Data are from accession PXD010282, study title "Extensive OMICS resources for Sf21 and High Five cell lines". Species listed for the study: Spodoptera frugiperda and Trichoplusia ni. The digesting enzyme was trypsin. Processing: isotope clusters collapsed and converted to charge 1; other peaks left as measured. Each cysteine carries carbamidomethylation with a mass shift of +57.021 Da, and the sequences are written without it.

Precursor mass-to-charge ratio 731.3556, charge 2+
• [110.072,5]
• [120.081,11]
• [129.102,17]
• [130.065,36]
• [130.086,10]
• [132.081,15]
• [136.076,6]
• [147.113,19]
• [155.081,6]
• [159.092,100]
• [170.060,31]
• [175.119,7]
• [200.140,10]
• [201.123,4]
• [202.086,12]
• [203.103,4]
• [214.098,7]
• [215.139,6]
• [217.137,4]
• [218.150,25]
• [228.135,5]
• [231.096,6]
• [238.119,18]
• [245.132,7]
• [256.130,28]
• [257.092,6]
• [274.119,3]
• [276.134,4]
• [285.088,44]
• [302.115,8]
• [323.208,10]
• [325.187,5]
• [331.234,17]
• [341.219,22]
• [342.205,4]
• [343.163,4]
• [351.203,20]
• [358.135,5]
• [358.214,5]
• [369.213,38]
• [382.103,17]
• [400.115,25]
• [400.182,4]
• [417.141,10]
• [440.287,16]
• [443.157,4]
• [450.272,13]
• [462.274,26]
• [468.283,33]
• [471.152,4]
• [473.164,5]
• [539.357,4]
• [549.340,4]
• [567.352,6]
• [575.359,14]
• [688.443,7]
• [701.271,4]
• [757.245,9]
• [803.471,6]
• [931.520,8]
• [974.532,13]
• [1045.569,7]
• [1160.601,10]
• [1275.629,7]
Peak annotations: 147.11 -> y1 +K, 218.15 -> y2 +A, 331.23 -> y3 +L, 462.27 -> y4 +M, 575.36 -> y5 +I, 688.44 -> y6 +I, 803.47 -> y7 +D, 974.53 -> y9 +GN, 1045.57 -> y10 +A, 1160.60 -> y11 +D, 1275.63 -> y12 +D, 302.12 -> b2 +WD, 417.14 -> b3 +D, 129.10 -> y1-H2O, 130.09 -> y1-NH3, 200.14 -> y2-H2O, 201.12 -> y2-NH3, 757.25 -> b7-NH3, 274.12 -> a2, 342.21 -> int. DII, 343.16 -> int. NDI, 358.14 -> int. DAGN, 358.21 -> int. IIM, 400.18 -> int. GNDI, 159.09 -> imm W
ID: WDDAGNDIIMLAK
Chance of being right: 99%
PTMs: none
Molecular formula: C64H100N16O21S
Monoisotopic mass: 1460.6970 Da
Mass error: -0.2 ppm
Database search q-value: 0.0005
Order taken from the database: G5-N6